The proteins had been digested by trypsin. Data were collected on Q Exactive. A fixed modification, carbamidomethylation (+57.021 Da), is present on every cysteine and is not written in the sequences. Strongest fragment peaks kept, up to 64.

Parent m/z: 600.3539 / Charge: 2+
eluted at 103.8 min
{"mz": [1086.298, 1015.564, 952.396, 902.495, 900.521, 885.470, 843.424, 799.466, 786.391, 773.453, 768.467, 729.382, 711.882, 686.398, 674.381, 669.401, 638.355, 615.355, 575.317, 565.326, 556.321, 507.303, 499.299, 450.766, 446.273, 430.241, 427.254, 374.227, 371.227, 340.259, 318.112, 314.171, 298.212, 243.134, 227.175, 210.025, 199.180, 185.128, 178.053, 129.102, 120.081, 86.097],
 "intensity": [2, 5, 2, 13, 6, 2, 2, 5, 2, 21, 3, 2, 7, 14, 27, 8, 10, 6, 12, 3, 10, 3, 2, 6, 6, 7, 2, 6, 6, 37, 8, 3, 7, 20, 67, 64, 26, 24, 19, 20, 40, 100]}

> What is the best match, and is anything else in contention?
LALEVVETAVR (confident, 99%)

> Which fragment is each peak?
imm L/I (86.097), b2 (185.128), b3 (298.212), internal ALE (314.171), b4 (427.254), y4 (446.273), y5 (575.317), y6 (674.381), y7 (773.453), y8-NH3 (885.470), y8 (902.495), y9 (1015.564)
Likely interfering peptide: MDAIVIGPGLGR, charge 2, m/z 599.83; its peaks: b3 (318.112), y5 (499.299), y6 (556.321), y7 (669.401)